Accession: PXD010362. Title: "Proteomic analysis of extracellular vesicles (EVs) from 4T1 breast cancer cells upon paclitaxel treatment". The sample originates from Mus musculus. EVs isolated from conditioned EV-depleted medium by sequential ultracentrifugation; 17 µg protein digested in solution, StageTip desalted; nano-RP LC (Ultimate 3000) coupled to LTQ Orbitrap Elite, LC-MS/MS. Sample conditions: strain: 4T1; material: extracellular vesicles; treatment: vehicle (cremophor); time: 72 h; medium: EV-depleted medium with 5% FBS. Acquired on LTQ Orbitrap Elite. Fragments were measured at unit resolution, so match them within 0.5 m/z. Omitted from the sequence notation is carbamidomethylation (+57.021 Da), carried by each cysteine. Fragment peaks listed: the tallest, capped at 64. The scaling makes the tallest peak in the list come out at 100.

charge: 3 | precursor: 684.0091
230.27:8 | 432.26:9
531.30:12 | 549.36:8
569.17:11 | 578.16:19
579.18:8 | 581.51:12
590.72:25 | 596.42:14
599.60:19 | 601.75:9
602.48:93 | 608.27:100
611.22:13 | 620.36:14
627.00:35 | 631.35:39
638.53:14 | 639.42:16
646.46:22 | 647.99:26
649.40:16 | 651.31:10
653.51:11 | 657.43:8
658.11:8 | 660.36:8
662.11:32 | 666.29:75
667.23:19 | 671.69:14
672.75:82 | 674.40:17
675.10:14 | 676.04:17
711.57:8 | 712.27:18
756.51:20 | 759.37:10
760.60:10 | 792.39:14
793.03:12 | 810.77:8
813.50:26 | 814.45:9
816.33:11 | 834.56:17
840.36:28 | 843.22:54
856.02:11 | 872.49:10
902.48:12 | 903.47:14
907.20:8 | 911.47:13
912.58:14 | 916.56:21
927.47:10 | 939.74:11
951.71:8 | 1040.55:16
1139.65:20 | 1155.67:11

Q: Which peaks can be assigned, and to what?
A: y10^2 (599.60), y11^2 +P (647.99), b15^3 (602.48), b13-98^2 (711.57)

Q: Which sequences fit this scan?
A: CLS(ph)GEEPVELGLRQRVK [secure, 99%]

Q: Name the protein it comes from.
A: Obscurin (Obscn, A2AAJ9), residues 8326 to 8342.

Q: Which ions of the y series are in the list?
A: y10 and y11.